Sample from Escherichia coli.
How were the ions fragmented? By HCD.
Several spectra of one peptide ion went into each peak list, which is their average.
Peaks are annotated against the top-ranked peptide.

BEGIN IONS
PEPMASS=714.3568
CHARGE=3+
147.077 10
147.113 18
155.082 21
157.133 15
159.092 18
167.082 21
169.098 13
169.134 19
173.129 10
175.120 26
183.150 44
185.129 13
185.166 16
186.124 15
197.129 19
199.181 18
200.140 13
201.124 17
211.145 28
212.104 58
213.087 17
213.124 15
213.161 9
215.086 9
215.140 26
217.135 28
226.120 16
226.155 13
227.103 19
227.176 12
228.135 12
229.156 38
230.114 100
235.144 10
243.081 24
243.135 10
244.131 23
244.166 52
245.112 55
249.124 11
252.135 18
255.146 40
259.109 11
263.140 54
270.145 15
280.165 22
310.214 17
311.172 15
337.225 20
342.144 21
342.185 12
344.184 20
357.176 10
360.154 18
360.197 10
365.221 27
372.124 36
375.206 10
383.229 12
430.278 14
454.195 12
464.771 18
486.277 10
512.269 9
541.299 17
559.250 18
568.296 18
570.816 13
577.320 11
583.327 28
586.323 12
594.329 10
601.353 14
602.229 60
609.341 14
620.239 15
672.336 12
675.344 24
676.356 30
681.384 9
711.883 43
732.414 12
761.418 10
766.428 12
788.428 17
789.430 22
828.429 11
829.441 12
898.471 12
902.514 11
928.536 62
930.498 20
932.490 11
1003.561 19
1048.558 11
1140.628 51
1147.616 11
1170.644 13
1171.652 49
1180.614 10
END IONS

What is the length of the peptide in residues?
20 residues.

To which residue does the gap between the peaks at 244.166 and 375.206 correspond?
Between the peaks lies a gap of 131.040, matching methionine (M), for which the residue mass is 131.040.

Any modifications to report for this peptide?
Yes, as follows: cyclisation to pyroglutamate on Q1.

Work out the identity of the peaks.
y1 at 147.113, y2 at 244.166, y3 at 375.206, y4 at 512.269, y7 at 829.441, y8 at 930.498, y10 at 1140.628, y10²⁺ at 570.816, y14²⁺ at 711.883, y15²⁺ at 761.418, b2 at 243.081, b3 at 372.124, b5 at 620.239, y2-H2O at 226.155, b5-H2O at 602.229, a2 at 215.086

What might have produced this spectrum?
Q(-17.03)MEFTVPGGAPITGFLHMPK
Confidence in the match: very strong, 99%

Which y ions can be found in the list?
y1, y2, y3, y4, y7, y8, y10, y14 and y15.